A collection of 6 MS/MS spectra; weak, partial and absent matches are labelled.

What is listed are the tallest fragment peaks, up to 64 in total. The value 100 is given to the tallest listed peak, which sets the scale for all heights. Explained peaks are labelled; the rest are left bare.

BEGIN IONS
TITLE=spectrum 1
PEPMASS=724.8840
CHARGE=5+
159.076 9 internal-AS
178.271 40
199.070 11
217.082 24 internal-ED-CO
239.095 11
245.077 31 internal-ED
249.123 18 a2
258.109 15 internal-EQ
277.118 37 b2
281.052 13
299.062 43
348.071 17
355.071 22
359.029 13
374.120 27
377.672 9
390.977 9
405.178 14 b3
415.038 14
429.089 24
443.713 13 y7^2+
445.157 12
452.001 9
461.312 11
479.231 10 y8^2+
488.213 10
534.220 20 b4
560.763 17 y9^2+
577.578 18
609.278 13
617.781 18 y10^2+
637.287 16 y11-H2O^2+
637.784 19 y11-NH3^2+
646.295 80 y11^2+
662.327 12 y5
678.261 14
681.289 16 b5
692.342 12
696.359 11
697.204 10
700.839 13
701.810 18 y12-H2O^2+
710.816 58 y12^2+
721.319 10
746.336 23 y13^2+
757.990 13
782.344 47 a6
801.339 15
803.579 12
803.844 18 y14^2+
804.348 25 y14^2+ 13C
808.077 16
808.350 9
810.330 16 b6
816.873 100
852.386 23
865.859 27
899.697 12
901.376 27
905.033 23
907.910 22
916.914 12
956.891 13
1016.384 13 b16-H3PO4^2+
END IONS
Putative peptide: FEQEFEDS(ph)EEEKEYDDAEGNYASHYNHTK (fairly confident)
Error: -0.4 ppm; Explained intensity: 45%; Residues whose order the peaks leave open: F1-E2, D7-D15, S23-H24, Y25-K29

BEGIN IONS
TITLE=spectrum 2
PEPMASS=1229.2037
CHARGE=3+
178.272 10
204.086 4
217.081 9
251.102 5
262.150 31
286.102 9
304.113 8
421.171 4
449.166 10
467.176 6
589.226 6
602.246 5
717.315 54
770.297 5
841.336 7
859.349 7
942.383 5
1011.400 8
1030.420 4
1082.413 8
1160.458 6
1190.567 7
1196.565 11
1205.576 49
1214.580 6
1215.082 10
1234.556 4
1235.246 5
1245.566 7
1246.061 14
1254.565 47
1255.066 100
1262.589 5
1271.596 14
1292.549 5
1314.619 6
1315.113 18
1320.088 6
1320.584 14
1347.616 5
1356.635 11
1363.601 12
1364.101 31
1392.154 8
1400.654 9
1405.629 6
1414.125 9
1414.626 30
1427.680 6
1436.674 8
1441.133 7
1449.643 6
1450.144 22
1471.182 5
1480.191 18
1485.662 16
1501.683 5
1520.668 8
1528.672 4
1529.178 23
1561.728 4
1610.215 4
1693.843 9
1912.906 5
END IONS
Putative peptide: none found

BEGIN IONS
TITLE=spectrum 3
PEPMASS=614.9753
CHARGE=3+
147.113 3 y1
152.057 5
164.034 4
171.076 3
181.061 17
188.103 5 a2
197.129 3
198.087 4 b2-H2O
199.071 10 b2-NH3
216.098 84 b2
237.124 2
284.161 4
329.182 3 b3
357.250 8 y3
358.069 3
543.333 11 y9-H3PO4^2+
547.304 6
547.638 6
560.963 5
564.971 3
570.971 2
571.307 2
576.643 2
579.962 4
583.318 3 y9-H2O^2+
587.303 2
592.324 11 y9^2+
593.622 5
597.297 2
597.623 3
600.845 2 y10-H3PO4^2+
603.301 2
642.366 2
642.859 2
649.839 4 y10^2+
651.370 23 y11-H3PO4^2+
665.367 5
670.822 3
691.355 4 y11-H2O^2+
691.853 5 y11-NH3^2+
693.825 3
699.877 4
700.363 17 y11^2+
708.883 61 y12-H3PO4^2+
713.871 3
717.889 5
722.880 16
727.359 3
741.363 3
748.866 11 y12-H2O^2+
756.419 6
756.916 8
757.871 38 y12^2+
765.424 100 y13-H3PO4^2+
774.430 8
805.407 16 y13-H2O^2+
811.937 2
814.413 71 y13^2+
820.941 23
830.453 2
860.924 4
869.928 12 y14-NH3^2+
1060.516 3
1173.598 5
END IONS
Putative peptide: SQIDTDYALRRS(ph)PIK (confident)
Error: +0.2 ppm; Explained intensity: 72%; Residues whose order the peaks leave open: S1-Q2, Y7-S12, P13-I14

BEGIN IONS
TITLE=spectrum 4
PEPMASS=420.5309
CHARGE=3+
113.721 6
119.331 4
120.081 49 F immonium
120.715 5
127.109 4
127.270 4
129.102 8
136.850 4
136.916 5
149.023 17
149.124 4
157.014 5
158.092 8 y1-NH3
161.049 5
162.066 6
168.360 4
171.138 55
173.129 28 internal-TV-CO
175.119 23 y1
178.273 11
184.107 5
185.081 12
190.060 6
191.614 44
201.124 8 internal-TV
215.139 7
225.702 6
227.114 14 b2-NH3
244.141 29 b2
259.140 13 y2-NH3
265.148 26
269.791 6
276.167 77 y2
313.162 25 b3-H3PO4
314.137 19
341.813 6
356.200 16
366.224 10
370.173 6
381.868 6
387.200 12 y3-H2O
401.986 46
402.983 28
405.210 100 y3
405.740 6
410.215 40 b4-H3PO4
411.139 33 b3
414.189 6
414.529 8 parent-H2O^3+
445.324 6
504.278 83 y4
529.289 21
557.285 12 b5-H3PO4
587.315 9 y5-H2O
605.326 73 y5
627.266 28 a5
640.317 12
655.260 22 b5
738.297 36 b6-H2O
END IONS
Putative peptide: SRS(ph)PFTVETR (confident)
Error: +0.1 ppm; Explained intensity: 62%; Residues whose order the peaks leave open: S1-R2, P4-F5

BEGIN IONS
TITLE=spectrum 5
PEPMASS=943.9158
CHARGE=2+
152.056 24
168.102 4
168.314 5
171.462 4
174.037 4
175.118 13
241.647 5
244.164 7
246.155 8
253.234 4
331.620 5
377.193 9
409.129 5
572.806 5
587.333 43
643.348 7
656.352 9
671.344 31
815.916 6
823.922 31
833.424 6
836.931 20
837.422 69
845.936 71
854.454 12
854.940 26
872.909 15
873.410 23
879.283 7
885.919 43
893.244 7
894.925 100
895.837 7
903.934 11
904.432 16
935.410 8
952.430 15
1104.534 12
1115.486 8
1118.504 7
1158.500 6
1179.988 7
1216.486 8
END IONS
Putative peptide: unknown

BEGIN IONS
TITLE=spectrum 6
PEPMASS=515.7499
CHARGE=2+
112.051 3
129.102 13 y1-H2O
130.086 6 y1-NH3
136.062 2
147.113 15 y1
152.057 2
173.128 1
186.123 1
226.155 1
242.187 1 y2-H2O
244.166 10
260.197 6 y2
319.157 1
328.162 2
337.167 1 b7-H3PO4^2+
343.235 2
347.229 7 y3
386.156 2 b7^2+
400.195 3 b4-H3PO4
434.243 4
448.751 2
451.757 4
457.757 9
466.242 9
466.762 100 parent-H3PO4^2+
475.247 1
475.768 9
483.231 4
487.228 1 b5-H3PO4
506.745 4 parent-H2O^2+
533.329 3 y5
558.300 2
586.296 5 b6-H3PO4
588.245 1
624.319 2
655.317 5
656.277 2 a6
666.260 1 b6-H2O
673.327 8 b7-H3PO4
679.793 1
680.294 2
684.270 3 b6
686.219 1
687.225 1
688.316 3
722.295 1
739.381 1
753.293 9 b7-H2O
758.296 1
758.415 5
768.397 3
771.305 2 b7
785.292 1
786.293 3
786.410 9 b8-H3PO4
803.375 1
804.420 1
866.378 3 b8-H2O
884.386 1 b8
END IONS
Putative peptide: RSSS(ph)SVSLK (tentative); else RS(ph)SSSVSLK (doubtful); else RSS(ph)SSVSLK (doubtful)
Localization is not certain.

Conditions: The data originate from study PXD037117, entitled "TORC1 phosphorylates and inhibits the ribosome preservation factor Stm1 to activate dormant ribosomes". The study's record names Saccharomyces cerevisiae and Homo sapiens. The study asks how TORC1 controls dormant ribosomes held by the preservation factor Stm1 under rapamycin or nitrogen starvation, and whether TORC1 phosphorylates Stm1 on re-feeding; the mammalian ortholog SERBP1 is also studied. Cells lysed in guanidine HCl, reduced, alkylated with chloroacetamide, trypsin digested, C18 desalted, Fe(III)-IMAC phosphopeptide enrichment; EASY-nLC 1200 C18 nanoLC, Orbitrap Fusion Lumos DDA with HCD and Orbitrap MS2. Instrument = Orbitrap Fusion Lumos.